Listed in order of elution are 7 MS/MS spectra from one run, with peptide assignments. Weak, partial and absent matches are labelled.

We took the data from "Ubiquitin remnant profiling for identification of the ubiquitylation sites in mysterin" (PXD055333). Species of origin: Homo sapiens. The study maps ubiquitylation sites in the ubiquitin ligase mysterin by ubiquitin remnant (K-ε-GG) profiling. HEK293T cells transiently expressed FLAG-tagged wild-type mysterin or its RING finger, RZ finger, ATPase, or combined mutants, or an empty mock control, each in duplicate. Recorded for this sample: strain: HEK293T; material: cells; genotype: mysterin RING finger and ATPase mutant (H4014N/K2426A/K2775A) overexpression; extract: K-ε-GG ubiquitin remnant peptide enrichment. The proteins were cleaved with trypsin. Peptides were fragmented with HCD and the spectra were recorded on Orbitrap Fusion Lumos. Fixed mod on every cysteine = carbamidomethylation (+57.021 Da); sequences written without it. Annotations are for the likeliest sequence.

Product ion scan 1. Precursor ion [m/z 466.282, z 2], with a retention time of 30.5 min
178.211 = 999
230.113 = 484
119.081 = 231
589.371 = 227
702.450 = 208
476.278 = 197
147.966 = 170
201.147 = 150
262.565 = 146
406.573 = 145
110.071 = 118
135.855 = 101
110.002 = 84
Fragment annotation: 476.278 y3 +SK[GG]K, 589.371 y4 +I, 702.450 y5 +I, 230.113 b2 +TQ
Rank 1: TQIISK[GG]K (prob. 90%) or TQIISKK[GG] (prob. 10%)
Formula: C40H74N12O13
Theoretical neutral mass: 930.5498 Da
Cleavages seen: 3 of 6
From protein: 26S proteasome non-ATPase regulatory subunit 12 (PSMD12, O00232)
Observed mass: 930.549 Da

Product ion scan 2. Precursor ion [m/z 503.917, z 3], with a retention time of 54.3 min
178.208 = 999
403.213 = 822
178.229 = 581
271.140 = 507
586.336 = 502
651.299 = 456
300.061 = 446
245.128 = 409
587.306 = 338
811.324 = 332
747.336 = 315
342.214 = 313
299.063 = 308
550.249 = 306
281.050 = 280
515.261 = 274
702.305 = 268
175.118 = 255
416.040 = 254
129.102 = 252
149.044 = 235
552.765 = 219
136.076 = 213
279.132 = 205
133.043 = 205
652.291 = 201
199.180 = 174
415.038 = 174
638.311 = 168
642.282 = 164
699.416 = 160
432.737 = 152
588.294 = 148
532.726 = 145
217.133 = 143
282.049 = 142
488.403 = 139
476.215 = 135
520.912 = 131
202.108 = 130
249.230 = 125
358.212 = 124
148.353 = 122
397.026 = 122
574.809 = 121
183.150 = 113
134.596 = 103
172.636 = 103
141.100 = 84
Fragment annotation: 175.118 y1 +R, 403.213 y3 +PM, 202.108 y3 2+, 550.249 y4 +M[Oxidation], 651.299 y5 +T, 811.324 y6 +C, 342.214 b2 +VK[GG], 586.336 b4 +PF, 699.416 b5 +I, 358.212 int(PFI), 133.043 Imm-C(cam)
Rank 1: VK[GG]PFICTM[Oxidation]PMR (prob. 99%)
Formula: C65H108N18O17S3
Theoretical neutral mass: 1508.7302 Da
Cleavages seen: 7 of 10
From protein: Cilia- and flagella-associated protein 20 (CFAP20, Q9Y6A4)
Observed mass: 1508.729 Da

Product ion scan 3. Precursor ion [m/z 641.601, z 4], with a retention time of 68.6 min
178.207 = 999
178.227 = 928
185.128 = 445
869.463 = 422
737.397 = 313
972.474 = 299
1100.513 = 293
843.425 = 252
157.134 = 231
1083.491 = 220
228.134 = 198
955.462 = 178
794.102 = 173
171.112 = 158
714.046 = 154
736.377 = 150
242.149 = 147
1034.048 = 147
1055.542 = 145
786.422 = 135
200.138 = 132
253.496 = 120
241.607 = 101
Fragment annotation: 843.425 y7, 972.474 y8 +E, 1100.513 y9 +Q, 869.463 y15 2+, 1034.048 y17 2+ +SK[GG], 185.128 b2 +IA, 1083.491 y9-NH3, 157.134 a2, 242.149 int(AVA)
Rank 1: IAVAAASK[GG]PAVEIKQEGDTFYIK (prob. 80%) or IAVAAASKPAVEIK[GG]QEGDTFYIK (prob. 10%)
From protein: Cellular retinoic acid-binding protein 2 (CRABP2, P29373)
Observed mass: 2562.375 Da

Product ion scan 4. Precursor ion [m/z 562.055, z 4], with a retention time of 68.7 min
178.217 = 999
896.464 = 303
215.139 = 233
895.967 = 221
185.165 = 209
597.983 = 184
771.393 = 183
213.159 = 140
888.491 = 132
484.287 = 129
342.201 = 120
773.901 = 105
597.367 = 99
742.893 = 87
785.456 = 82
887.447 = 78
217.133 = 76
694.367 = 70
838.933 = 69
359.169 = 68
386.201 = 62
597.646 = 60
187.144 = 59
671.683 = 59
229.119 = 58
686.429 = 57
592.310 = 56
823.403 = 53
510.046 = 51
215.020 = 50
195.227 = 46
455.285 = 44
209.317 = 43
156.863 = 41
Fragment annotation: 484.287 y4, 597.367 y5 +L, 888.491 y7 +YQ, 773.901 y12 2+, 895.967 y14 2+ +PF, 597.646 y14 3+, 213.159 b2 +IV, 342.201 b3 +E, 455.285 b4 +I, 887.447 y14-NH3 2+, 185.165 a2, 359.169 int(PFN), 896.464 y14 2+ 13C
Rank 1: IVEIPFNSTNK[GG]YQLSIHK (prob. 90%)
Formula: C102H161N27O30
Theoretical neutral mass: 2244.1903 Da
Cleavages seen: 7 of 17
From protein: Sodium/potassium-transporting ATPase subunit alpha-1 (ATP1A1, P05023)
Observed mass: 2244.191 Da

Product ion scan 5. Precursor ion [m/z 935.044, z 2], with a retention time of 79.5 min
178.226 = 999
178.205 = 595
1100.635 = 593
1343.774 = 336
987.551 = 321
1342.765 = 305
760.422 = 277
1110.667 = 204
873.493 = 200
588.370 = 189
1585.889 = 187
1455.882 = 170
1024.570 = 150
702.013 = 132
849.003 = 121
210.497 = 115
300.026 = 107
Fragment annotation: 588.370 y5, 760.422 y7 +GD, 873.493 y8 +I, 987.551 y9 +N, 1100.635 y10 +L, 1342.765 y11 +K[GG], 849.003 y15 2+, 1343.774 y11 13C
Rank 1: TAIGALK[GG]LNIGDLQVTK (prob. 90%)
Formula: C82H145N23O26
Theoretical neutral mass: 1868.0731 Da
Cleavages seen: 7 of 16
From protein: 26S proteasome non-ATPase regulatory subunit 13 (PSMD13, Q9UNM6)
Observed mass: 1868.073 Da

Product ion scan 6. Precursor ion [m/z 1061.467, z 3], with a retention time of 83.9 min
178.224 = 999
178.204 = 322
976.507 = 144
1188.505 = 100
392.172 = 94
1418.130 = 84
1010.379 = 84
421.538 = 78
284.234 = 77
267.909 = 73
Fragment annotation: 392.172 y3 +CGR, 976.507 y7, 1188.505 b10
Rank 1: FSNPYSIEYSELDCEEGWTQLK[GG]CGR (prob. 60%)
Observed mass: 3181.379 Da

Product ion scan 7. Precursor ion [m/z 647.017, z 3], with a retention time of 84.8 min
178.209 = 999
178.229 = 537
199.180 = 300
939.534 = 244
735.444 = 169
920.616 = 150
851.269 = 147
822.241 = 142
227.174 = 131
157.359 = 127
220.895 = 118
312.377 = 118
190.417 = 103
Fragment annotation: 735.444 y6, 939.534 y8 +GF, 227.174 b2 +LI, 199.180 a2
Rank 1: LIDEMVGK[GG]GFFLVQTK (prob. 60%)
Observed mass: 1938.029 Da